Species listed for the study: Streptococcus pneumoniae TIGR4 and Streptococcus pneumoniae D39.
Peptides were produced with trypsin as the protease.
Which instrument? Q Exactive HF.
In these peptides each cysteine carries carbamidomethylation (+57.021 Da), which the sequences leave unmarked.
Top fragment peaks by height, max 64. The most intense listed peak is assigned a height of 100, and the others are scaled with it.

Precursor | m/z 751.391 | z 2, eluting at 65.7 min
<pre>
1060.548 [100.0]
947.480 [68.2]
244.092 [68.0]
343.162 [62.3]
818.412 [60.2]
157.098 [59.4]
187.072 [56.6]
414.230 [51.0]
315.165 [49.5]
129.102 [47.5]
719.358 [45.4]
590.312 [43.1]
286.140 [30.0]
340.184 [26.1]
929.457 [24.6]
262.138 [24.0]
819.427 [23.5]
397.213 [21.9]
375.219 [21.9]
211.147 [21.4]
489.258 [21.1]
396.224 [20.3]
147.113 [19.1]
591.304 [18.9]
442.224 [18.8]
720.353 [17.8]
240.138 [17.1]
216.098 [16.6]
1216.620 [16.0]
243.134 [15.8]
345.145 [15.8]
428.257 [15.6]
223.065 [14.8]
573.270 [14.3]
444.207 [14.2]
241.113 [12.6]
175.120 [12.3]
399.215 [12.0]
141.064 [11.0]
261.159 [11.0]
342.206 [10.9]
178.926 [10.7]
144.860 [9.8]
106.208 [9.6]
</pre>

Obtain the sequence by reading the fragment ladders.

A precursor at m/z 751.391 with charge 2+ means a neutral mass of 1500.767 Da.

Start at 19.018 (water plus a proton) and follow the y series from the C-terminus:
y1 147.113: +128.095 = K
y2 262.138: +115.025 = D
y3 375.219: +113.081 = L/I
y4 489.258: +114.039 = N
y5 590.312: +101.054 = T
y6 719.358: +129.046 = E
y7 818.412: +99.054 = V
y9 1060.548: +242.136 = perhaps E + L/I, or K + N (order unknown)
y11 1216.620: +156.072 = perhaps G + V (order unknown)
Step from the final y ion to the whole peptide (MH+): 285.15 = perhaps E + R, or V + W (order unknown)

b ladder as read from the N-terminus, with a proton (1.007) as the base:
b(n) 157.098: +156.091 = perhaps R, or G + V (order unknown)
b(n) 286.140: +129.042 = E
b(n) 343.162: +57.022 = G
b(n) 442.224: +99.062 = V

So far the sequence reads (156.091 Da)EGV(242.136 Da)VETNLDK, with masses in place of the unread parts. Read L as L or I.

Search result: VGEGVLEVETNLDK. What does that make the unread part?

VG weighs 156.090, for the gap of 156.091.
LE weighs 242.127, for the gap of 242.136.
Calculated mass 1500.767 Da; observed 1500.767 Da.

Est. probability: 99%
Ions assigned:
m/z 1060.55: y9
m/z 947.48: y8
m/z 244.09: internal GEG
m/z 343.16: b4
m/z 818.41: y7
m/z 157.10: b2
m/z 187.07: internal GE
m/z 414.23: a5
m/z 315.17: a4
m/z 129.10: a2
m/z 719.36: y6
m/z 590.31: y5
m/z 286.14: b3
m/z 929.46: y8-H2O
m/z 262.14: y2
m/z 375.22: y3
m/z 489.26: y4
m/z 147.11: y1
m/z 442.22: b5
m/z 216.10: internal TN
m/z 1216.62: y11
m/z 243.13: internal LE
m/z 444.21: internal VETN